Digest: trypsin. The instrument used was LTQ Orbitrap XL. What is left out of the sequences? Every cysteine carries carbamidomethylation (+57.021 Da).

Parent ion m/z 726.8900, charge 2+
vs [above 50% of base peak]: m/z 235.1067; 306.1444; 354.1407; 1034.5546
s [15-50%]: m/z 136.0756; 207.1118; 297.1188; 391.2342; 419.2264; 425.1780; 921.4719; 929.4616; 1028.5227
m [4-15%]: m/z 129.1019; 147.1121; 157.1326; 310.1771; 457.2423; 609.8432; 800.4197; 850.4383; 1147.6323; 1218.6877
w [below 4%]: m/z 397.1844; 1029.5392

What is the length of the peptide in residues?
It has 13 residues.

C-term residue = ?
Lysine, i.e. K.

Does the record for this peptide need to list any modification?
No, none to report.

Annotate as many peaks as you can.
147.1121 y1
850.4383 y7
921.4719 y8
1034.5546 y9
1147.6323 y10
1218.6877 y11
609.8432 y11++
235.1067 b2
306.1444 b3
419.2264 b4
129.1019 y1-H2O
207.1118 a2
391.2342 a4
136.0756 imm Y

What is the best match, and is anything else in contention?
YAAIIADIKESMK 0.99

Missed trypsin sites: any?
No cut occurred after K9, so the count is 1.